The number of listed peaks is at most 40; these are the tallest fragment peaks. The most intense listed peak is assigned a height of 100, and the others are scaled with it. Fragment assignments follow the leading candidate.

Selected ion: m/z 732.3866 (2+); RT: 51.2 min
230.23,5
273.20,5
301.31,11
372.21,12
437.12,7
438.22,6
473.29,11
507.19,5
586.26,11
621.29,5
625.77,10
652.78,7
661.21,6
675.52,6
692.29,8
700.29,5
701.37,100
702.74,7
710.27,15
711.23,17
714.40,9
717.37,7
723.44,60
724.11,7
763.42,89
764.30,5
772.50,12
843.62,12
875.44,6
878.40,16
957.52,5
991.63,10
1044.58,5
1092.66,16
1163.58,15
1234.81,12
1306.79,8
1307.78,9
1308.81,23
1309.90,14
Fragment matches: 507.19 y5 | 621.29 y6 | 692.29 y7 | 763.42 y8 | 878.40 y9 | 991.63 y10 | 1092.66 y11 | 1163.58 y12 | 301.31 b1 | 372.21 b2 | 473.29 b3 | 586.26 b4 | 701.37 b5 | 772.50 b6 | 843.62 b7 | 957.52 b8 | 1044.58 b9 | 273.20 a1 | 723.44 precursor-H2O^2+ | 764.30 y8 isotope
Proposed sequence: (+229.16)-AATLDAANSSGTR
Probability: 99%
Modifications: a TMT 6/10/11-plex tag on the N-terminus
Calculated monoisotopic mass: 1462.7579 Da
Error: +0.5 ppm
Bonds covered: 9 of 12
From protein: DNA replication licensing factor MCM5 (PAPYR_8296, A0ABQ8UGL9)
Precursor neutral mass: 1462.759 Da
Order not shown by the fragments: S10-R13

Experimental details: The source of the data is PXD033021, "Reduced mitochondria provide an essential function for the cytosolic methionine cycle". The biological source of the sample is Paratrimastix pyriformis. Conditions of this sample: material: cells; tmt channels: differential centrifugation subcellular fractions (LOPIT). Protease: trypsin. MS instrument: Orbitrap Fusion | fragmentation: CID. MS2 resolution: low (0.5 m/z tolerance).